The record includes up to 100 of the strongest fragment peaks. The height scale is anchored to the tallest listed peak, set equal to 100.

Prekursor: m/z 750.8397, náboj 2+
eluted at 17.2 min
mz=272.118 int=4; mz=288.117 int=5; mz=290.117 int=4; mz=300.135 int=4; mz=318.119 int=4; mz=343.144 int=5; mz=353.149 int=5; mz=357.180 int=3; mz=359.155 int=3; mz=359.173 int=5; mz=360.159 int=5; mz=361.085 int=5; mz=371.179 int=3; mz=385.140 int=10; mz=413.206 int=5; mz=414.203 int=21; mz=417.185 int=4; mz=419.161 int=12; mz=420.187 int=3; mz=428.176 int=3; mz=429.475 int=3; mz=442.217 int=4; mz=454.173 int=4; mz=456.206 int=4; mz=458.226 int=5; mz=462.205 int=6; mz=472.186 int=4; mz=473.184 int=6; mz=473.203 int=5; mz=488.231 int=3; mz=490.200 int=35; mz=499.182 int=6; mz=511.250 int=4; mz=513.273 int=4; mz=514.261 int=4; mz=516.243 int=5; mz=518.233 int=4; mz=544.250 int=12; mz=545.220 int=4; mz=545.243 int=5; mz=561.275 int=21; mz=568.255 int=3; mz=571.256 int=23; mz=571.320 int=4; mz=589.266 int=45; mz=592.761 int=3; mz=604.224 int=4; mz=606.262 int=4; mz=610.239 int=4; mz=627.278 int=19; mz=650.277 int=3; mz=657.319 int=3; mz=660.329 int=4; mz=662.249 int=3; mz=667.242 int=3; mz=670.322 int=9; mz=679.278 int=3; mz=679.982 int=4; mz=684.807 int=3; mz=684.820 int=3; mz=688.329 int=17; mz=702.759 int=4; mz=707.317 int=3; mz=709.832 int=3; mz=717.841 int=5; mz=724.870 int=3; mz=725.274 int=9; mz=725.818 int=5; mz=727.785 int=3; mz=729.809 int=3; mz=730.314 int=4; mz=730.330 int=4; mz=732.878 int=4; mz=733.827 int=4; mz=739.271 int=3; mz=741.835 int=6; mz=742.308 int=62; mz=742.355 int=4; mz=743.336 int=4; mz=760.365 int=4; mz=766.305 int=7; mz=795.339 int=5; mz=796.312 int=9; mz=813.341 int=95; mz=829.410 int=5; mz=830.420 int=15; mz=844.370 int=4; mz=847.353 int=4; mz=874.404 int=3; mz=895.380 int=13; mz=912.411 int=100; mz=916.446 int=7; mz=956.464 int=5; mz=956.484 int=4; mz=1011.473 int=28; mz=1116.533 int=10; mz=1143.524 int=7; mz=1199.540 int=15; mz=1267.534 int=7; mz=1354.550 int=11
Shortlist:
1. ATEGMVVADKNC[+47.9847]SK | 0.90
Modifications: trioxidation on C12 | Chemical formula: C58H101N17O25S2 | Precursor error: +3.5 ppm | Bond coverage: 11 of 13 | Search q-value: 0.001 | Species: Homo sapiens | Measured neutral mass: 1499.665 Da
Ion assignments:
| m/z | ion |
|---|---|
| 288.117 | int. TEG |
| 359.155 | b4 |
| 385.140 | y3 |
| 419.161 | int. TEGM |
| 462.205 | a5 |
| 472.186 | b5-H2O |
| 490.200 | b5 |
| 499.182 | y4 |
| 561.275 | a6 |
| 571.256 | b6-H2O |
| 589.266 | b6 |
| 610.239 | y5-NH3 |
| 627.278 | y5 |
| 670.322 | b7-H2O |
| 688.329 | b7 |
| 725.274 | y6-NH3 |
| 741.835 | p-H2O++ |
| 742.308 | y6 |
| 795.339 | y7-H2O |
| 796.312 | y7-NH3 |
| 813.341 | y7 |
| 874.404 | b9 |
| 895.380 | y8-NH3 |
| 912.411 | y8 |
| 1011.473 | y9 |
| 1116.533 | b11 |
| 1199.540 | y11 |
| 1267.534 | b12 |
| 1354.550 | b13 |

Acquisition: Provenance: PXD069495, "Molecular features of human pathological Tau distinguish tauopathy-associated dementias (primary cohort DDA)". Sample organism: Homo sapiens. Conditions of this sample: material: cerebral cortex; clinical group: chronic traumatic encephalopathy; extract: sarkosyl-insoluble fraction. Protein cleavage by trypsin. Spectrometer: timsTOF Pro.